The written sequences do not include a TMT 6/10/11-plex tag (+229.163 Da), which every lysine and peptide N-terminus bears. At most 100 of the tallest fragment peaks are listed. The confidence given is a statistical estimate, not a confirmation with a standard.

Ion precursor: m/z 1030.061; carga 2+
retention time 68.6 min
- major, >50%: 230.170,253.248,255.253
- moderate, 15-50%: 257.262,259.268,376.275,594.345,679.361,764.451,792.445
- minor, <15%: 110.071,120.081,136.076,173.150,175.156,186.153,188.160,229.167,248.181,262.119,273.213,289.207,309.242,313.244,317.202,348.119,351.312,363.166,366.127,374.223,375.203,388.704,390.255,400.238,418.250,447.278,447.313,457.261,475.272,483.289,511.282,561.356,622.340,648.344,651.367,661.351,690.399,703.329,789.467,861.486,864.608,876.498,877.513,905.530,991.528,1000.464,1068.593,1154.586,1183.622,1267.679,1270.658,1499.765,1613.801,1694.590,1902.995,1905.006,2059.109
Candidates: {"STGFGLIYDSVENAK": "99%"}
Molecular formula: C87[13C]8H149N19[15N]2O29 | Intensity explained: 53% | Observed mass: 2058.107 Da | Stretches of unproven order: none
Peak assignments:
- imm(F), 120.081
- imm(Y), 136.076
- tag ion, 230.170
- int. GFG, 262.119
- a1, 289.207
- b1, 317.202
- int. YDS-H2O, 348.119
- int. TGFG, 363.166
- int. YDS, 366.127
- int. GFGL, 375.203
- y1, 376.275
- a2, 390.255
- b2-H2O, 400.238
- b2, 418.250
- a3, 447.278
- y2, 447.313
- b3-H2O, 457.261
- b3, 475.272
- y3, 561.356
- a4, 594.345
- b4, 622.340
- a5, 651.367
- b5-H2O, 661.351
- b5, 679.361
- y4, 690.399
- a6, 764.451
- y5, 789.467
- b6, 792.445
- y6, 876.498
- b7, 905.530
- y7, 991.528
- b8, 1068.593
- y8, 1154.586
- b9, 1183.622
- y9, 1267.679
- b10, 1270.658
- parent, 2059.109

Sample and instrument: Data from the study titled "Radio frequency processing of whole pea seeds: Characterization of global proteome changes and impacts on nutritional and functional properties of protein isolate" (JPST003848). The specimen is from Lathyrus oleraceus subsp. oleraceus. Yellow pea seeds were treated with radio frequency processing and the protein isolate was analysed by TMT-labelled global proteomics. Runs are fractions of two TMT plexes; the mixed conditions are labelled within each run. Conditions of this sample: material: seed protein isolate. Digestion enzyme: trypsin. Note that the instrument was Q Exactive.